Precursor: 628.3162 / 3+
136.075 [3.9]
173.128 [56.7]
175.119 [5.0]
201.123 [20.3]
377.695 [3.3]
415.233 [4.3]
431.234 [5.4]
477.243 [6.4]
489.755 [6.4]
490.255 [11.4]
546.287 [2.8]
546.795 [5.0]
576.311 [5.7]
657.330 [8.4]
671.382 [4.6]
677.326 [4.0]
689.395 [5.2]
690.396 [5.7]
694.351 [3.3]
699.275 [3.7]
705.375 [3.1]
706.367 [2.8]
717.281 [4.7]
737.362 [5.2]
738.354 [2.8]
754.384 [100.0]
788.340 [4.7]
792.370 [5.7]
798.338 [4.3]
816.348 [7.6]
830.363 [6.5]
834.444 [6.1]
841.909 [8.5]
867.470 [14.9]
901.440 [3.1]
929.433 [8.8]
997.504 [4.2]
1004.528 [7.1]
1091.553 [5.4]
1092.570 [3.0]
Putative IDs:
- TVVTEDFSHLPPEQQR, near certain
Mods: none; Chemical formula: C82H127N23O28; Calculated mass: 1881.9221 Da; Precursor error: +2.5 ppm; Intensity explained: 67%; Cleavages seen: 9 of 15; Species: Homo sapiens
Peak annotations: a2 173.128; y1 175.119; b2 201.123; y6++ 377.695; y3 431.234; y9++ 546.287; y5 657.330; y11++ 677.326; y6-NH3 737.362; y6 754.384; b7 792.370; y14++ 841.909; y7 867.470; y8 1004.528; y9 1091.553

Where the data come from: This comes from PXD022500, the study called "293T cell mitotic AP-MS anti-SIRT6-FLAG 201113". The sample comes from Homo sapiens. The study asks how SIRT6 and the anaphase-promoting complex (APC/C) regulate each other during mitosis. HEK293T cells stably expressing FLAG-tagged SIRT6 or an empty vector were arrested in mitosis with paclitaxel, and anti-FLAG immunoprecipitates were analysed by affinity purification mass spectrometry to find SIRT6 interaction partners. The sample: strain: HEK293T; material: cells; treatment: paclitaxel (mitotic arrest); time: mitosis; medium: DMEM with 10% fetal bovine serum; extract: anti-FLAG immunoprecipitation, in-gel digest. The digestion used trypsin. Fragmentation was carried out by HCD, with Q Exactive HF as the instrument.